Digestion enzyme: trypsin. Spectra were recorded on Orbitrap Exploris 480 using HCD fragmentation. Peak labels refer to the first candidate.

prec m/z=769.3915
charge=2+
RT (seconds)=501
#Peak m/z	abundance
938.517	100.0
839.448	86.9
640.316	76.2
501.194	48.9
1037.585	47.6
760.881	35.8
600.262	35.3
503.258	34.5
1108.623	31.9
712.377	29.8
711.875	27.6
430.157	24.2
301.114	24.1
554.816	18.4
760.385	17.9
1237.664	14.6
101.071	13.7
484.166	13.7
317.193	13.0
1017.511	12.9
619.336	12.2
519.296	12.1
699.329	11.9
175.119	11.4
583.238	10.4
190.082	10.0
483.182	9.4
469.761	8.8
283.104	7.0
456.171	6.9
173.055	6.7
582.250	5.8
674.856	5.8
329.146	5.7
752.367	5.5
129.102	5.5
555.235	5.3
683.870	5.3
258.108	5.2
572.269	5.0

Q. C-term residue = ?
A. Residue: arginine (R).

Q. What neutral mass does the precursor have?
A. In daltons, 1536.768, from (m/z − 1.00728) × 2.

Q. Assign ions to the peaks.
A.
- 175.119: y1+
- 317.193: y3+
- 503.258: y5+
- 640.316: y6+
- 839.448: y8+
- 938.517: y9+
- 469.761: y9++
- 1037.585: y10+
- 519.296: y10++
- 1108.623: y11+
- 554.816: y11++
- 1237.664: y12+
- 619.336: y12++
- 711.875: y14++
- 173.055: b2+
- 301.114: b3+
- 430.157: b4+
- 501.194: b5+
- 600.262: b6+
- 699.329: b7+
- 674.856: y13-NH3++
- 283.104: b3-H2O+
- 483.182: b5-H2O+
- 484.166: b5-NH3+
- 582.250: b6-H2O+
- 583.238: b6-NH3+
- 1017.511: b10-H2O+
- 572.269: a6+
- 760.385: parent-H2O++
- 760.881: parent-NH3++
- 258.108: internal QE
- 329.146: internal QEA
- 101.071: immonium Q
- 712.377: y14++ 13C

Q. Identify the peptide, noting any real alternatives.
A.
1) DGQEAVVAKHGEAAR (confidence 99%)

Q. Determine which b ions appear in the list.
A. b2, b3, b4, b5, b6 and b7.

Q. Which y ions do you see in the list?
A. y1, y3, y5, y6, y8, y9, y10, y11, y12 and y14.